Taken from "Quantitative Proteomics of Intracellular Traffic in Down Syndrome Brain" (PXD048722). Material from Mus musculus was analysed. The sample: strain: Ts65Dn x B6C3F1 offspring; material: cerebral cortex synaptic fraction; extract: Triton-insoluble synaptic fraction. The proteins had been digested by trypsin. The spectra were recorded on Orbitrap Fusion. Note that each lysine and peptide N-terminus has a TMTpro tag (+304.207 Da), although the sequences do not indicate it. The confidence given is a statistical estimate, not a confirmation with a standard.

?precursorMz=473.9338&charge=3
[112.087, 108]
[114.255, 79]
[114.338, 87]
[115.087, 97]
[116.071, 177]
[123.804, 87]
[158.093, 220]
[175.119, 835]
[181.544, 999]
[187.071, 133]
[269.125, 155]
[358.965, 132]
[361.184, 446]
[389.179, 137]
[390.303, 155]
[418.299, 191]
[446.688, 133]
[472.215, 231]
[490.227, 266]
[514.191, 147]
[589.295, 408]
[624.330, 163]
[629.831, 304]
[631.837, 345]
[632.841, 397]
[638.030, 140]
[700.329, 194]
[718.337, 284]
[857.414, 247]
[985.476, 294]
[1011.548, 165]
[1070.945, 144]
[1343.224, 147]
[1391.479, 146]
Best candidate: LQREVEGER
P(correct): 99%
Chemical formula: C53[13C]7H103N17[15N]2O20
Theoretical neutral mass: 1418.7802 Da
Error: -0.5 ppm
Explained intensity: 49%
Bonds covered: 6 of 8
Residues the ladder does not order: Q2-R3, G7-E8
Peak identities:
ion	m/z
y1	175.12
y3	361.18
y5	589.30
y8-NH3	985.48
y6	718.34
y4	490.23
y7-NH3	857.41
y4-H2O	472.22
y1-NH3	158.09
y6-H2O	700.33
b1	418.30
a1	390.30
internal-EG	187.07
Imm-R-NH3	112.09